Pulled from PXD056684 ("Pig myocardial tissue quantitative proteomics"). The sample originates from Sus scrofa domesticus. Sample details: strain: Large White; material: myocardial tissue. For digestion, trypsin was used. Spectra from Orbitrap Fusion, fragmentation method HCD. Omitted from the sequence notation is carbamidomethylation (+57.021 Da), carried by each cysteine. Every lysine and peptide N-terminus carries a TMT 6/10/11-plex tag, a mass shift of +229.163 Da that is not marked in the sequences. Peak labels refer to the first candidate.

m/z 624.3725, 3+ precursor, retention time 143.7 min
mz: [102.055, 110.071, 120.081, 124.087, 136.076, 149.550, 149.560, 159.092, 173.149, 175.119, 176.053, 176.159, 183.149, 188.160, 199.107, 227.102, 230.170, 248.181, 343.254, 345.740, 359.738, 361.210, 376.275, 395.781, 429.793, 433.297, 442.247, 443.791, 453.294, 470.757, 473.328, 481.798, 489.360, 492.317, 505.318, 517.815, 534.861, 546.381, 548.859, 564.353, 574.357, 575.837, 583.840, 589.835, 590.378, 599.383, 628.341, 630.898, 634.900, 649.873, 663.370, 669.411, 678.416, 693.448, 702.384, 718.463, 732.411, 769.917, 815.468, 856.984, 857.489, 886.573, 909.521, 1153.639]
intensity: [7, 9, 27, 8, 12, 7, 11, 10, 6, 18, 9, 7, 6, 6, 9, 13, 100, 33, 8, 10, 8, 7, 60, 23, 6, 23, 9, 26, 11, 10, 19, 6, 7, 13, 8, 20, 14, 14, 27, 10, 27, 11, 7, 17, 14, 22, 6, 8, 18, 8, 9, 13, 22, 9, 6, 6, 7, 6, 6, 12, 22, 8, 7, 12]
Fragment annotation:
* 376.275 = y1 +K
* 433.297 = y2 +G
* 546.381 = y3 +L
* 693.448 = y4 +F
* 909.521 = y6 +SE
* 1153.639 = y8 +PF
* 361.210 = b1 +M
* 718.463 = b2 +K
* 359.738 = b2^2
* 481.798 = b4^2 +PF
* 589.835 = b6^2 +SE
* 663.370 = b7^2 +F
* 102.055 = E immonium
* 120.081 = F immonium
* 230.170 = intact tag
Peptide call: MKPFSEFLGK (high)
Modifications: only the fixed ones; Formula: C80[13C]12H146N15[15N]3O20S; Matched intensity: 34%; Bond coverage: 7 of 9; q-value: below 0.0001; Neutral mass: 1870.096 Da